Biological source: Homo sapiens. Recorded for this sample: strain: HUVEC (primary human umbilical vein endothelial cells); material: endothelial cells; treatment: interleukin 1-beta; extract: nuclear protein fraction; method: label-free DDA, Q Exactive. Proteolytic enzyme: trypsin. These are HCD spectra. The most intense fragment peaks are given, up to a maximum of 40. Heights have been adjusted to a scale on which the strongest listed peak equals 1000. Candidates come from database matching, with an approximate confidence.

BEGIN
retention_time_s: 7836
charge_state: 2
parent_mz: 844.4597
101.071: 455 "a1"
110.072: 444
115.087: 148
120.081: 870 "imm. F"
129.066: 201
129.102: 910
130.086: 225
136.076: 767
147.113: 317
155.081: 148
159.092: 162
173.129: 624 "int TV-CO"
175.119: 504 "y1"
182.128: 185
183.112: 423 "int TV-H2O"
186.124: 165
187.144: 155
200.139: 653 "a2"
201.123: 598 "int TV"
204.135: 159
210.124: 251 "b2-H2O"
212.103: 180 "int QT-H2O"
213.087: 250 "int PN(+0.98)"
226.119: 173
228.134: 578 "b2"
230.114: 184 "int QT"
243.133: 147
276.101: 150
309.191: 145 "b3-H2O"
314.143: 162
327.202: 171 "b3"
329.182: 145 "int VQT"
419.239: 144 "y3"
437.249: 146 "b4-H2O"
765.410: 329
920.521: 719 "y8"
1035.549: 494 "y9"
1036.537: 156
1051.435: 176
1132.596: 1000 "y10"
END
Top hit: QVVQTPN(+0.98)TVLSTPFR
ID confidence: 90%
Theoretical neutral mass: 1686.8941 Da | Share of listed intensity explained: 62% | Bonds covered: 7 of 14 | Species: Homo sapiens | Residues the ladder does not order: Q1-V2, Q4-T5, T8-T12, P13-F14